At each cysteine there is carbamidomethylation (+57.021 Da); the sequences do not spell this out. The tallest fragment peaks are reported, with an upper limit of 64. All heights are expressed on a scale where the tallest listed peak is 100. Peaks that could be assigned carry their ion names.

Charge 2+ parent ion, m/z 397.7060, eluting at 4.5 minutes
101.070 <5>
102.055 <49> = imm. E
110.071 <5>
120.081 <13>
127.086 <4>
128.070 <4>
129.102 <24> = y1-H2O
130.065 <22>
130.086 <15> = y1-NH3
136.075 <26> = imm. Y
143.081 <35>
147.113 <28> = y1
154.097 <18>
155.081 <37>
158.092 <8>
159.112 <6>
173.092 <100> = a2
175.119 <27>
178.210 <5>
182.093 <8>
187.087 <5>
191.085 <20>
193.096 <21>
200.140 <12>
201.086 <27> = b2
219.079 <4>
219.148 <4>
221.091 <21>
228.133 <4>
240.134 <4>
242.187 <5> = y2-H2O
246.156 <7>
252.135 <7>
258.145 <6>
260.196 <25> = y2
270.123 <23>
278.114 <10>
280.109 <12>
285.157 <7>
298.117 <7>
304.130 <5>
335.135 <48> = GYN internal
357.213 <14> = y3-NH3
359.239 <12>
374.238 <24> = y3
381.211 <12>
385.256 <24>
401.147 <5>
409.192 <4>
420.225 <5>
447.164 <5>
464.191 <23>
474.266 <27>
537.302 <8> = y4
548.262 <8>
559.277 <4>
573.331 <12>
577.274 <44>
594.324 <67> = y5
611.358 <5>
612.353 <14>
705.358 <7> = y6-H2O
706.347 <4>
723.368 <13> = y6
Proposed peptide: AEGYNLK
Assignment confidence: confident, 99%
Theoretical neutral mass: 793.3970 Da
Share of listed intensity explained: 45%
Backbone bonds with an ion: 6 of 6
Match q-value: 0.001
Order not fixed by the main ion series: none

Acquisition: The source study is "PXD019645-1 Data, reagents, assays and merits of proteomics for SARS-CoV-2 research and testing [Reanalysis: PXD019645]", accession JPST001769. enzyme=trypsin. The spectra were recorded on Orbitrap Fusion Lumos.